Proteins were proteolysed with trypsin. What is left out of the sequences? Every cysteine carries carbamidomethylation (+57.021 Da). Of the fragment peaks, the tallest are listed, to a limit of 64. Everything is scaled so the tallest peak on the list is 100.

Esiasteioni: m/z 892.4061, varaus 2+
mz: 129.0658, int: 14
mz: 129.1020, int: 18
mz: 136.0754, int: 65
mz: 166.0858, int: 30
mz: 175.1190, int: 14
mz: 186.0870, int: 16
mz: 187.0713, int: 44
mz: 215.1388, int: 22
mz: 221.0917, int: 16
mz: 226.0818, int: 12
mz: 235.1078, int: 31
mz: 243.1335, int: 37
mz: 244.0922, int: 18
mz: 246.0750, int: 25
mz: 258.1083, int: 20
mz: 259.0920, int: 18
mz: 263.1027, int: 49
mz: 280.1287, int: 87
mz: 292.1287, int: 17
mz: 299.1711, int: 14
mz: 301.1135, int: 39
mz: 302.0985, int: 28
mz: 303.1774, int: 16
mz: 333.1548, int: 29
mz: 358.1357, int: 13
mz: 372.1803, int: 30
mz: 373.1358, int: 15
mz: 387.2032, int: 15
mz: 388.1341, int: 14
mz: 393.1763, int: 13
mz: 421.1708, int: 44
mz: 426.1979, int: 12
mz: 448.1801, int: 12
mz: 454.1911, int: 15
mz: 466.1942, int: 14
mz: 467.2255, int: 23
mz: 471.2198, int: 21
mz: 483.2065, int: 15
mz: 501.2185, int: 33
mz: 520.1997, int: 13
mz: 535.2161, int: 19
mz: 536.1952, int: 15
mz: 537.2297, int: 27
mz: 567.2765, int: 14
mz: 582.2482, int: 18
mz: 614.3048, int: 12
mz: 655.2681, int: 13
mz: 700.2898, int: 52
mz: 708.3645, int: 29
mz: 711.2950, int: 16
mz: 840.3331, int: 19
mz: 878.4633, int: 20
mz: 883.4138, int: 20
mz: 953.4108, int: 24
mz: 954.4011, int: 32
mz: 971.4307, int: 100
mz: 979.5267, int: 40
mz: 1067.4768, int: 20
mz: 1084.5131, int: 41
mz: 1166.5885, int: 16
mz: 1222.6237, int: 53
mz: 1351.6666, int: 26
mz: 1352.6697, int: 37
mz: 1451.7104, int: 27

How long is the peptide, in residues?
A total of 16 residues.

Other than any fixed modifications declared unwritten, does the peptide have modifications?
No, nothing to report.

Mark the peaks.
{"166.09": "y1", "280.13": "y2", "466.19": "y4", "537.23": "y5", "700.29": "y6", "243.13": "b2", "372.18": "b3", "501.22": "b4", "614.30": "b5", "971.43": "b9", "1084.51": "b10", "263.10": "y2-NH3", "448.18": "y4-H2O", "520.20": "y5-NH3", "483.21": "b4-H2O", "954.40": "b9-NH3", "215.14": "a2", "129.07": "internal-AG", "186.09": "internal-NA", "187.07": "internal-GE", "226.08": "internal-EN-H2O", "235.11": "internal-YA", "244.09": "internal-EN", "258.11": "internal-AGE", "259.09": "internal-EE", "292.13": "internal-YAG", "299.17": "internal-NAI", "301.11": "internal-DNA", "358.14": "internal-GDNA", "388.13": "internal-EEE", "421.17": "internal-YAGE", "136.08": "immonium Y"}

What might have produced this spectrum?
- IEEELGDNAIYAGENF, probability 0.99

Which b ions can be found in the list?
b2, b3, b4, b5, b9 and b10.

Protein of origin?
Enolase (SMACR_00379, A0A8S8ZQ61), residues 417 to 432.

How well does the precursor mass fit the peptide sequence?
Taking 892.4047 as the calculated m/z, the error equals +1.6 ppm.

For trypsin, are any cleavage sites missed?
None present.